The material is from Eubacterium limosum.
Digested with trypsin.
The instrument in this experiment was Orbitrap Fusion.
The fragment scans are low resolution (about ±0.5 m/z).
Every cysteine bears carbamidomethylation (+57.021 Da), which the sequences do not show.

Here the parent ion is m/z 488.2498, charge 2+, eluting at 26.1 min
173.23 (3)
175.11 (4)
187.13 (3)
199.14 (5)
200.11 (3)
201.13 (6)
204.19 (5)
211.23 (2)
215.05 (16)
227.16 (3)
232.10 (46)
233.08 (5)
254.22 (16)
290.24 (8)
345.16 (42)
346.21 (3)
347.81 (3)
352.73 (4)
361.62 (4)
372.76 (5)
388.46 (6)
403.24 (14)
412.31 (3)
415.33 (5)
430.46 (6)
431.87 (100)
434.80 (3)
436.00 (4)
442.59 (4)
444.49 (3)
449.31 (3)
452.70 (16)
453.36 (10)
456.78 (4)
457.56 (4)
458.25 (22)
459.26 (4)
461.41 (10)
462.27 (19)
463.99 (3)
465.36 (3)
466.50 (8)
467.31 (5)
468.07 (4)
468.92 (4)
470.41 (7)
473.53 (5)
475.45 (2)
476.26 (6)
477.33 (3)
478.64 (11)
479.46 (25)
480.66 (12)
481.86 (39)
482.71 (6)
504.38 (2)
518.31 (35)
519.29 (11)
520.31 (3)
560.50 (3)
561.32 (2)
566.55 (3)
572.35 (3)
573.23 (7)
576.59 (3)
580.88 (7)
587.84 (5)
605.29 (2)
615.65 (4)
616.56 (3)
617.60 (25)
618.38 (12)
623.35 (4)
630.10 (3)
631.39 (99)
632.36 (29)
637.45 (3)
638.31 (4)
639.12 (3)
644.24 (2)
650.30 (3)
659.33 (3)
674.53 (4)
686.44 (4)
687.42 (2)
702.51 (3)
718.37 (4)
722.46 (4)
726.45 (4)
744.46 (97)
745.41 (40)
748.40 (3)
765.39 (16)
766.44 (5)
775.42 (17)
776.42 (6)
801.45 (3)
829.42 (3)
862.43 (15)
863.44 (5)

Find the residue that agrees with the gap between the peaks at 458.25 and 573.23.
Gap: 114.98 | Match: aspartate (D) | Residue mass: 115.03

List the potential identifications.
1. ACILDIDR [confident, 99%]

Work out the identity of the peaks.
175.11 [y1+], 204.19 [a2+], 215.05 [b2-NH3+], 232.10 [b2+], 290.24 [y2+], 345.16 [b3+], 403.24 [y3+], 452.70 [y7++], 458.25 [b4+], 459.26 [b4+ isotope], 479.46 [parent-H2O++], 518.31 [y4+], 519.29 [y4+ isotope], 573.23 [b5+], 631.39 [y5+], 632.36 [y5+ isotope], 686.44 [b6+], 687.42 [b6+ isotope], 726.45 [y6-H2O+], 744.46 [y6+], 745.41 [y6+ isotope], 801.45 [b7+]

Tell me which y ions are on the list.
y1, y2, y3, y4, y5, y6 and y7.

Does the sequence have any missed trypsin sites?
None present.

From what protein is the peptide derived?
Uncharacterized protein (B2M23_01690, A0AAC9QR34), residues 22 to 29; number of other genes with the same peptide: 2.

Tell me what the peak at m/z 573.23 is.
m/z 573.23 is b5+: the first 5 residues (ACILD), charge 1+.